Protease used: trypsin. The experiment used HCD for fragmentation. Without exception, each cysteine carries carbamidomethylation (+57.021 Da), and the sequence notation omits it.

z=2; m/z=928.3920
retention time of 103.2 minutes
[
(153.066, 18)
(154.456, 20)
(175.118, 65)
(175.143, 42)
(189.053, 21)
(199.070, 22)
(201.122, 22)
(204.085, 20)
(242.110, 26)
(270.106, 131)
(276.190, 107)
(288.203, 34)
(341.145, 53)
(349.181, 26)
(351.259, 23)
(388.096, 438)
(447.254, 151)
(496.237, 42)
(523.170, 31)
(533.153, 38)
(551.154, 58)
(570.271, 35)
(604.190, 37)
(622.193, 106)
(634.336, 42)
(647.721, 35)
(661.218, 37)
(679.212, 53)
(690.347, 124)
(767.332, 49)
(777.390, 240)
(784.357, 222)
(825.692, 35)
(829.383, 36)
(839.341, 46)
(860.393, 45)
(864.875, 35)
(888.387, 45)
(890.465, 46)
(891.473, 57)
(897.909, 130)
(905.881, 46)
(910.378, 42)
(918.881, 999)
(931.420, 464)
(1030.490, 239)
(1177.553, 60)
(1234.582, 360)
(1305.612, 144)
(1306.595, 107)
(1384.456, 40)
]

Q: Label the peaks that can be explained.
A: 175.118 -> y1, 349.181 -> y3, 388.096 -> b3, 533.153 -> b4-H2O, 551.154 -> b4, 604.190 -> b5-H2O, 622.193 -> b5, 679.212 -> b6, 767.332 -> y7-NH3, 784.357 -> y7, 931.420 -> y8, 1030.490 -> y9, 1177.553 -> y10, 1234.582 -> y11, 1305.612 -> y12

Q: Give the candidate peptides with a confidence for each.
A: [Acetyl]-DDDYAGFVFGYQSSSR
Conf.: secure, 99%